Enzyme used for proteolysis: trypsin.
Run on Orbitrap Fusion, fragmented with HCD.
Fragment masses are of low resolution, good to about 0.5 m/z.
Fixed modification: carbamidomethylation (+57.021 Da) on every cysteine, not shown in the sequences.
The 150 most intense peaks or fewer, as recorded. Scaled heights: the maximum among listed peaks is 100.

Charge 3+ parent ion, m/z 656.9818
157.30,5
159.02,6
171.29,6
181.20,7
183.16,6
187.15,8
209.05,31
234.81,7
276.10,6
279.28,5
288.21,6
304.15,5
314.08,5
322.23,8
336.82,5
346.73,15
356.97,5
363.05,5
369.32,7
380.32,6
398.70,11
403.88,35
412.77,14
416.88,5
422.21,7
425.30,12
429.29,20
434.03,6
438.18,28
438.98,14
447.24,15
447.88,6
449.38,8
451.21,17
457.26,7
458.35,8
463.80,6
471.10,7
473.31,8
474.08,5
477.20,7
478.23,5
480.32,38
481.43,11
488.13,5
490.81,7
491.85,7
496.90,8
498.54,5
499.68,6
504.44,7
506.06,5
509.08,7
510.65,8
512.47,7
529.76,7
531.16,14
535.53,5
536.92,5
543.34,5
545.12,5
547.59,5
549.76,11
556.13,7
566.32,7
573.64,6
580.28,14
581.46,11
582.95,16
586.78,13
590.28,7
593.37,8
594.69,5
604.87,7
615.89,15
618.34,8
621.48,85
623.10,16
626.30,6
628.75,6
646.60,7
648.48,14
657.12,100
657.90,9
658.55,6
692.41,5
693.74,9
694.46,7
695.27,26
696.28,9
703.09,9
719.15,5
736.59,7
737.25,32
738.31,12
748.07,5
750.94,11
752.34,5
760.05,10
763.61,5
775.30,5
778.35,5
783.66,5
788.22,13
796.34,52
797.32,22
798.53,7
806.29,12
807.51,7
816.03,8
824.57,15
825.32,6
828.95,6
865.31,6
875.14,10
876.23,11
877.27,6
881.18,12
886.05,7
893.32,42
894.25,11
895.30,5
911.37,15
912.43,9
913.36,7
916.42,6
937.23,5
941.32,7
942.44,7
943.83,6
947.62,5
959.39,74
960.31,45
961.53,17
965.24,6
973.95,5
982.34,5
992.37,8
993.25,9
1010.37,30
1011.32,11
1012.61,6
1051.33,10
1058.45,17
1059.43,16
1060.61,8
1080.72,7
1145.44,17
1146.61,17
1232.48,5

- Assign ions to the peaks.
  209.05 b2, 304.15 b3-H2O, 369.32 b7^2+, 412.77 b8^2+, 422.21 y3, 447.24 b9-H2O^2+, 451.21 b4, 480.32 y8^2+, 509.08 y4, 529.76 y9^2+, 580.28 y5, 695.27 y6, 696.28 y6 M+1, 737.25 b7, 738.31 b7 M+1, 760.05 y14^2+, 778.35 y7-H2O, 796.34 y7, 797.32 y7 M+1, 806.29 b8-H2O, 824.57 y15^2+, 893.32 b9-H2O, 894.25 b9-H2O M+1, 911.37 b9, 912.43 b9 M+1, 916.42 y17^2+, 959.39 y8, 960.31 y8 M+1, 992.37 b10-H2O, 1010.37 b10, 1011.32 b10 M+1, 1058.45 y9, 1145.44 y10, 1232.48 y11

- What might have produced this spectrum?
  HALEDGNSSVYTDASFKK [99%]

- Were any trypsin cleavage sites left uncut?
  The count is 1, after K17.

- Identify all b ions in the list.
  b2, b4, b7, b8, b9 and b10.

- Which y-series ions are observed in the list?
  y3, y4, y5, y6, y7, y8, y9, y10, y11, y14, y15 and y17.